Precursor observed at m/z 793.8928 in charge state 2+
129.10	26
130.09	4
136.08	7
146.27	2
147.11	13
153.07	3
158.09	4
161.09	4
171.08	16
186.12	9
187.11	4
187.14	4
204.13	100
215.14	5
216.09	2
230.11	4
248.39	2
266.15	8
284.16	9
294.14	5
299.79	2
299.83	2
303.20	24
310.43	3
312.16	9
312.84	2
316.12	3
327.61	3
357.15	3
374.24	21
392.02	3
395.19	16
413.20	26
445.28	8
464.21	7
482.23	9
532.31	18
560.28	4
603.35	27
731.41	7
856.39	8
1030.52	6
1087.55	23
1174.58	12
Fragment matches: 129.10 (y1-H2O+); 130.09 (y1-NH3+); 147.11 (y1+); 171.08 (a2+); 186.12 (y2-H2O+); 187.11 (y2-NH3+); 187.14 (internal LT-CO); 204.13 (y2+); 215.14 (internal LT); 230.11 (internal ASA); 284.16 (a3+); 294.14 (b3-H2O+); 303.20 (y3+); 312.16 (b3+); 316.12 (internal SGGN); 357.15 (internal GGNQ); 374.24 (y4+); 395.19 (b4-H2O+); 413.20 (b4+); 445.28 (y5+); 482.23 (b5-H2O+); 532.31 (y6+); 603.35 (y7+); 731.41 (y8+); 856.39 (b9+); 1030.52 (y11+); 1087.55 (y12+); 1174.58 (y13+)
Possible peptides:
- [Gln->pyro-Glu]-QSLTSGGNQQASAAVGK, probability 0.99
Elemental formula: C64H107N21O26
Explained intensity: 88%
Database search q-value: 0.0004
Protein match: Large ribosomal subunit protein uL18 (rplR, Q31L22)
Residues: 63-79
Species: Synechococcus elongatus
Order not shown by the fragments: Q1-L3, G7-Q9

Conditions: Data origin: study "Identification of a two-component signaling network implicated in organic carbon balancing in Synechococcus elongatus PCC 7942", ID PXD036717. The analysed material came from Synechococcus elongatus PCC 7942 = FACHB-805. The sample was digested using trypsin. Acquired on Q Exactive. Peaks come from MaxQuant's processed lists, in which most multiply charged fragments are given as 1+.